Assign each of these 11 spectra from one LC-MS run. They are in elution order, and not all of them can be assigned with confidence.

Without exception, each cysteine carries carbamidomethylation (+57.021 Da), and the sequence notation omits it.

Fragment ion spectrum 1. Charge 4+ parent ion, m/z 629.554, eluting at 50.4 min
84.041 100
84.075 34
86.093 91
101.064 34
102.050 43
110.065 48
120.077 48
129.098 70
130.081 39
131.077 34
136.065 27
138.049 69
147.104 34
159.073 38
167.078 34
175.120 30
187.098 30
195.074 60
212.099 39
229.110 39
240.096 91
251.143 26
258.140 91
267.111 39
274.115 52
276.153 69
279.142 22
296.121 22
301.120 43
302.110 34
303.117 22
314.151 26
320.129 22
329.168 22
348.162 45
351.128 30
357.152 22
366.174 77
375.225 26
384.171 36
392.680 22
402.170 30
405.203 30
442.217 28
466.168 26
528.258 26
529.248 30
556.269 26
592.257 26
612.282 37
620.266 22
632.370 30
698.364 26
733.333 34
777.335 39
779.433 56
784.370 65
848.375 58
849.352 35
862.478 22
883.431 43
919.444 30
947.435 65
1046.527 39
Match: AM[+15.9949]TYHLDVVSAEQQM[+15.9949]FSGLVEK [good]
Elemental formula: C109H171N27O37S2; Theoretical neutral mass: 2514.1771 Da
Fragment ions: y2-H2O at 258.140; y2 at 276.153; b3-H2O at 302.110; b3 at 320.129; int. HLD at 366.174; y3 at 375.225; int. YHLD at 529.248; a5 at 592.257; b5 at 620.266; y6 at 632.370; b6 at 733.333; y7 at 779.433; b7-CH4SO at 784.370; b7 at 848.375; y8-CH4SO at 862.478; y16-NH3²⁺ at 883.431; a8 at 919.444; b8 at 947.435; b9 at 1046.527

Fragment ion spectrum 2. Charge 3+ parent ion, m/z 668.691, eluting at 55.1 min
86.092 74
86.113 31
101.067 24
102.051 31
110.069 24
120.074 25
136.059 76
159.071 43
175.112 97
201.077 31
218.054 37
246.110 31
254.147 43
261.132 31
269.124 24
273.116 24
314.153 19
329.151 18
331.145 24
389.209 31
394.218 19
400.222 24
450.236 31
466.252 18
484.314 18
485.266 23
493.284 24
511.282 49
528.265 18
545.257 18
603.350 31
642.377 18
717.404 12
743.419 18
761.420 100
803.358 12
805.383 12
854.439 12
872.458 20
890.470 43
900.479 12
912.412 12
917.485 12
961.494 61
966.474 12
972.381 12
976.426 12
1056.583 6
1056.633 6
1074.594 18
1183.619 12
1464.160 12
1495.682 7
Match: ASASLVLAGCIAEGTTIVDR [good]
Elemental formula: C84H146N24O30S; Theoretical neutral mass: 2003.0357 Da
Fragment ions: b2 at 159.071; y1 at 175.112; int. SAS at 246.110; y2-NH3 at 273.116; int. GCI at 331.145; y3 at 389.209; y4-NH3 at 485.266; b6-H2O at 511.282; y5 at 603.350; b7 at 642.377; y7-H2O at 743.419; y7 at 761.420; y8-H2O at 872.458; y8 at 890.470; y9 at 961.494; y10-H2O at 1056.583; y10 at 1074.594

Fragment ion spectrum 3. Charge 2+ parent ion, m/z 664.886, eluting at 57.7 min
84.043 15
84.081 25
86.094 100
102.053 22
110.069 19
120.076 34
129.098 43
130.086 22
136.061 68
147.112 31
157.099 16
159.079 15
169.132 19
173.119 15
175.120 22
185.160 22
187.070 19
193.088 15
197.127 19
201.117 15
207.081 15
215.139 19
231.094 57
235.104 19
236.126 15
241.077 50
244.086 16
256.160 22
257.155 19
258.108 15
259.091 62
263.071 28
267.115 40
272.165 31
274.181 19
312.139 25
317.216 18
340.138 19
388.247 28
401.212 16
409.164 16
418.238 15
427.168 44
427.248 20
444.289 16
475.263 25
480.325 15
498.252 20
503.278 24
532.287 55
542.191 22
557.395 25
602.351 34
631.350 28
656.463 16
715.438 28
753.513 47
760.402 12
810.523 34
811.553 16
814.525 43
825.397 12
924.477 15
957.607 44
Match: EEIFGPVLGIVR [firm]
Elemental formula: C62H101N15O17; Theoretical neutral mass: 1327.7500 Da
Fragment ions: imm(E-H2O) at 84.043; imm(L/I) at 86.094; a1 at 102.053; y1 at 175.120; a2 at 231.094; b2-H2O at 241.077; y2-NH3 at 257.155; b2 at 259.091; y2 at 274.181; y4 at 444.289; int. PVLGI at 480.325; y5 at 557.395; y6 at 656.463; y7 at 753.513; y8 at 810.523; b9-H2O at 924.477; y9 at 957.607

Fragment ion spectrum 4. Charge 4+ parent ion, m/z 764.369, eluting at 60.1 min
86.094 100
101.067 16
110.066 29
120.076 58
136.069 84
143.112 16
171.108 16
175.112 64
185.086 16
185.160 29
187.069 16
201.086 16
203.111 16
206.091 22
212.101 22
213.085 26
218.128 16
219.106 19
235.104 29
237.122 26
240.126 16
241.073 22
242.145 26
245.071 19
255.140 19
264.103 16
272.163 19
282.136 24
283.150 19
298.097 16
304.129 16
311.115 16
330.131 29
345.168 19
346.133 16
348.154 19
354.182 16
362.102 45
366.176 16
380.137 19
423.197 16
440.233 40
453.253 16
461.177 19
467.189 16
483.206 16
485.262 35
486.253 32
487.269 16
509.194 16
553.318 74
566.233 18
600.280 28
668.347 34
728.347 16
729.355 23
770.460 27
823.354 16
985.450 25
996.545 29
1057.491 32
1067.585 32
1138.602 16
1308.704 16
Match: IVDDMFDTM[+15.9949]YAEEGIGLAATQVDIHQR [tentative]; IVDDM[+15.9949]FDTMYAEEGIGLAATQVDIHQR [tentative]
Fragment ions, assuming the first: imm(L/I) at 86.094; y1 at 175.112; a2 at 185.160; y3-NH3²⁺ at 212.101; int. GLA at 242.145; int. VDD at 330.131; int. DDM at 362.102; int. DIH at 366.176; y3-NH3 at 423.197; y3 at 440.233; int. VDDM at 461.177; y4 at 553.318; y5 at 668.347; y8 at 996.545; y9 at 1067.585; y10 at 1138.602; y12 at 1308.704

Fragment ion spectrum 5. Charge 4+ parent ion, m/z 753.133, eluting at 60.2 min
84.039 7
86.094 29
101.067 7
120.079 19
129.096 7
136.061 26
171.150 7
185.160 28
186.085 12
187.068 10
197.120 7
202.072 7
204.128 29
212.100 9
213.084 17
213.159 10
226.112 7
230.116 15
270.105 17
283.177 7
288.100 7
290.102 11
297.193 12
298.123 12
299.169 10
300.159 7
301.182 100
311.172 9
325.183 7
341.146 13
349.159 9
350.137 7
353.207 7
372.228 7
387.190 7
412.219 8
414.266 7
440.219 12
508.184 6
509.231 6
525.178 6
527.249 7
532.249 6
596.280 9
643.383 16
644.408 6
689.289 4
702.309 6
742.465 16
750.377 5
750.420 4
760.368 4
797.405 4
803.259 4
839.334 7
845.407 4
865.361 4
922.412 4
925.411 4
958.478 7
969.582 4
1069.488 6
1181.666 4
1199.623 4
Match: LVMSSDSYGEIIGQFNSPDGAVVGATLPGK [good]
Elemental formula: C132H209N33O45S; Theoretical neutral mass: 3008.4801 Da
Fragment ions: imm(L/I) at 86.094; imm(F) at 120.079; a2 at 185.160; int. GQ at 186.085; y2 at 204.128; b2 at 213.159; int. GAT at 230.116; y3-H2O at 283.177; int. SSD at 290.102; int. IGQ at 299.169; int. GEI at 300.159; y3 at 301.182; int. PDGA at 341.146; int. FNS at 349.159; int. YGE at 350.137; y4 at 414.266; int. PDGAV at 440.219; y7 at 643.383; b7-H2O at 702.309; y8 at 742.465; b8-H2O at 865.361; b9-H2O at 922.412; y11 at 969.582; b10 at 1069.488; y13 at 1181.666

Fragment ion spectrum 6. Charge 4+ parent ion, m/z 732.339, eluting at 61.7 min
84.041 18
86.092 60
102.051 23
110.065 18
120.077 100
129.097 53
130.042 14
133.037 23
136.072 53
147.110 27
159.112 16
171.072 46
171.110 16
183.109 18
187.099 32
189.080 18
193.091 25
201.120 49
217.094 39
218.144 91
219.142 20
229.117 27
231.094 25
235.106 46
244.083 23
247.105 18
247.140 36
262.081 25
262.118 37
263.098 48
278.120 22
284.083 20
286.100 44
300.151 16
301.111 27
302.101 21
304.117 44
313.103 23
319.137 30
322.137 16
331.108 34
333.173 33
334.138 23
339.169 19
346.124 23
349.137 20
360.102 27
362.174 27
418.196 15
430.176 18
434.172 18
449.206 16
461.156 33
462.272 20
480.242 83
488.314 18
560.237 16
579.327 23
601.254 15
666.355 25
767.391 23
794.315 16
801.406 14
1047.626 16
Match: GTLGYTEDDVVSTDFNGEVCTSVFDAK [good]
Elemental formula: C125H188N30O49S; Theoretical neutral mass: 2925.2862 Da
Fragment ions: imm(E-H2O) at 84.041; imm(E) at 102.051; y1 at 147.110; y2-NH3 at 201.120; y2 at 218.144; y3 at 333.173; y4 at 480.242; y5 at 579.327; y6 at 666.355; y7 at 767.391

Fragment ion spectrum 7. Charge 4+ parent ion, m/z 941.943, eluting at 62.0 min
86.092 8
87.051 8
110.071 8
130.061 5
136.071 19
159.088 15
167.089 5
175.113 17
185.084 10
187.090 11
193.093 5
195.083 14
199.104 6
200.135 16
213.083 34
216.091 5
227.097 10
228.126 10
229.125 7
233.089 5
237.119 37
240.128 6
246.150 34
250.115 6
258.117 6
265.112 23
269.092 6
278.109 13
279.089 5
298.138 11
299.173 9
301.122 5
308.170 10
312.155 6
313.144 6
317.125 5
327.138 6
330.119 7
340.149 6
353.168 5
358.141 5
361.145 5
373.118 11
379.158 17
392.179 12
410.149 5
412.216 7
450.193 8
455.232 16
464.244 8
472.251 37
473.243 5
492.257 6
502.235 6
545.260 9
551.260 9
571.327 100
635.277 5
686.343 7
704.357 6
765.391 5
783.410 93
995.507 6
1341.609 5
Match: TYNIAWWGNNYYDVNELGHISVCPDPDVPEAR [good]
Elemental formula: C169H238N44O53S; Theoretical neutral mass: 3763.7002 Da
Fragment ions: imm(H) at 110.071; int. GH-CO at 167.089; y1 at 175.113; int. GH at 195.083; int. PD at 213.083; y2-NH3 at 229.125; a2 at 237.119; y2 at 246.150; int. YN-CO at 250.115; b2 at 265.112; int. YN at 278.109; int. PEA at 298.138; int. NIA at 299.173; int. LGH at 308.170; int. PDV at 312.155; int. YY at 327.138; b3-H2O at 361.145; int. CPD at 373.118; b3 at 379.158; y4-NH3 at 455.232; a4 at 464.244; y4 at 472.251; b4 at 492.257; b5-H2O at 545.260; y5 at 571.327; y6 at 686.343; y7-H2O at 765.391; y7 at 783.410; y9 at 995.507; y12 at 1341.609

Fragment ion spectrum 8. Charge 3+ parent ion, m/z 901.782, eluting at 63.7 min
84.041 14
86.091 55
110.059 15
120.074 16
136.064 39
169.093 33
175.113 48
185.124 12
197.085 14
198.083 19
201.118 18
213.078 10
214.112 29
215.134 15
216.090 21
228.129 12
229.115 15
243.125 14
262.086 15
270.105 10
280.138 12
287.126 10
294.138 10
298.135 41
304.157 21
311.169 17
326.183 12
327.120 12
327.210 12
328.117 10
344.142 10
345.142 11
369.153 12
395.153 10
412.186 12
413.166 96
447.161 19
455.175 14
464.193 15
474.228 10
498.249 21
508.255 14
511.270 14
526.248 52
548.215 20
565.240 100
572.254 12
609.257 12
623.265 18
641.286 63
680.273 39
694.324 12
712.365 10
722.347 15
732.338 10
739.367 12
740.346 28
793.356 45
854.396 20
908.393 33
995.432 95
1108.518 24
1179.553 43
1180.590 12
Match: VNPAEDIDVINTELALSDLDTCER at M+1 [good]
Elemental formula: C112H184N30O45S; Theoretical neutral mass: 2701.2753 Da
Fragment ions: y1 at 175.113; b2-NH3 at 197.085; b2 at 214.112; int. DI at 229.115; int. TC at 262.086; y2-NH3 at 287.126; b3-NH3 at 294.138; y2 at 304.157; b3 at 311.169; int. VIN at 327.210; int. DID at 344.142; int. NTE at 345.142; int. NPAE at 412.186; int. PAED at 413.166; y3-NH3 at 447.161; y3 at 464.193; b5 at 511.270; int. PAEDI at 526.248; y4-NH3 at 548.215; y4 at 565.240; b6-NH3 at 609.257; int. PAEDID at 641.286; y5 at 680.273; b7-NH3 at 722.347; b7 at 739.367; y6 at 793.356; b8 at 854.396; y7 at 908.393; y8 at 995.432; y9 at 1108.518; y10 at 1179.553; b11 at 1180.590

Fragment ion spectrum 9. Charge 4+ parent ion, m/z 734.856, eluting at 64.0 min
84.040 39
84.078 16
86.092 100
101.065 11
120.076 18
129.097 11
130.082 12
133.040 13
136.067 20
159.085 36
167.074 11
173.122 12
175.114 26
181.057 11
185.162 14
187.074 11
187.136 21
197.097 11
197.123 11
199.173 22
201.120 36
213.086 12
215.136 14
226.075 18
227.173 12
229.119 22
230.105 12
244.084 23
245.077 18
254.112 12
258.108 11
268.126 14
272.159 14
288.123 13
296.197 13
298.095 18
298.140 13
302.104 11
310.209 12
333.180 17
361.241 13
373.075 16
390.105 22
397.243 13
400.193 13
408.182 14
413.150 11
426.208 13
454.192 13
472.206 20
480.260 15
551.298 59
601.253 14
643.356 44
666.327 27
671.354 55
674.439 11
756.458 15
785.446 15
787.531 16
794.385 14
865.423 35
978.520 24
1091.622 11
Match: LLSPSTADEIWDQCNDLLAQDAFSAR [good]
Elemental formula: C126H194N34O45S; Theoretical neutral mass: 2935.3658 Da
Fragment ions: y1 at 175.114; a2 at 199.173; b2 at 227.173; int. TAD at 288.123; b3-H2O at 296.197; y3 at 333.180; int. CND at 390.105; int. PSTAD at 472.206; y4 at 480.260; y5 at 551.298; int. PSTADE at 601.253; y6 at 666.327; y7 at 794.385; y8 at 865.423; y9 at 978.520; y10 at 1091.622
Looks chimeric with: GRGEISAIQEVERDYGCQVISIITLK (4+), giving y3 at 361.241; b4 at 400.193; b7 at 671.354; y7 at 787.531

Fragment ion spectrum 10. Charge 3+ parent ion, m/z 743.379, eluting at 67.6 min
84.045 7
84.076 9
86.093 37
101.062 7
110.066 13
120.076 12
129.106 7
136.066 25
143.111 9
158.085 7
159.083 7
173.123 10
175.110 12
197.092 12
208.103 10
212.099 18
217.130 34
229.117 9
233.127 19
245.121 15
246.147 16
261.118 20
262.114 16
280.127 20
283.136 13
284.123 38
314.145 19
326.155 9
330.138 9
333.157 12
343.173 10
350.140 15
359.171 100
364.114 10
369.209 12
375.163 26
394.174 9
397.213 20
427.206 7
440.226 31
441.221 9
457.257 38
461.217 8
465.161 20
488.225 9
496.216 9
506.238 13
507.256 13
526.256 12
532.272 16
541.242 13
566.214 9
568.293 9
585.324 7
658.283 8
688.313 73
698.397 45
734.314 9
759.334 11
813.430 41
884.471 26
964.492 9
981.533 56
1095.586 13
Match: [-17.0265]-QAPFSFVLPFNPSDIQPNAR [good]
Elemental formula: C104H150N26O29; Theoretical neutral mass: 2227.1062 Da
Fragment ions: a1 at 84.045; y2 at 246.147; b3-H2O at 262.114; b3 at 280.127; y3-NH3 at 343.173; int. PFN at 359.171; b4 at 427.206; y4-NH3 at 440.226; y4 at 457.257; b5-H2O at 496.216; y5-NH3 at 568.293; y5 at 585.324; int. PFNPSD at 658.283; y6 at 698.397; y7 at 813.430

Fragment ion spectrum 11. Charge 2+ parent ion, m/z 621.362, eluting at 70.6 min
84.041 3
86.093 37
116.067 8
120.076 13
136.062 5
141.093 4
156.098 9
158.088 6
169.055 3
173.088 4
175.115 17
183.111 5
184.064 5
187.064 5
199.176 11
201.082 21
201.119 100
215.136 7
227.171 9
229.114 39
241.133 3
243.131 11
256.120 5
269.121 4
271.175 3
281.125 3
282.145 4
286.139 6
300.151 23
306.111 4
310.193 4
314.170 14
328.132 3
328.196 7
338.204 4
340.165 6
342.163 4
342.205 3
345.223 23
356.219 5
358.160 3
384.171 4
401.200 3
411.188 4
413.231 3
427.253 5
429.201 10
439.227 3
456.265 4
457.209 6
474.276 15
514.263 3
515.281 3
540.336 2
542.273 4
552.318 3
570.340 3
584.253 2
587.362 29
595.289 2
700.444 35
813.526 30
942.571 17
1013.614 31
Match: DIAEILLEGLR [firm]
Elemental formula: C55H96N14O18; Theoretical neutral mass: 1240.7027 Da
Fragment ions: y1-NH3 at 158.088; y1 at 175.115; a2 at 201.119; b2 at 229.114; y2-NH3 at 271.175; b3-H2O at 282.145; b3 at 300.151; int. IAE at 314.170; y3-NH3 at 328.196; y6-NH3²⁺ at 342.205; y3 at 345.223; int. EIL at 356.219; a4 at 401.200; b4-H2O at 411.188; int. IAEI at 427.253; b4 at 429.201; y4-H2O at 456.265; y4 at 474.276; b5 at 542.273; y5-NH3 at 570.340; y5 at 587.362; y6 at 700.444; y7 at 813.526; y8 at 942.571; y9 at 1013.614

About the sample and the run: Phosphoproteomic-style LC-MS/MS runs of what is probably Klebsiella pneumoniae, with peptides enriched by hydroxy acid-modified metal oxide chromatography (HAMMOC). Runs include enriched samples, a precipitate fraction and a magA-labelled sample set, each in duplicate. Proteolytic enzyme: trypsin.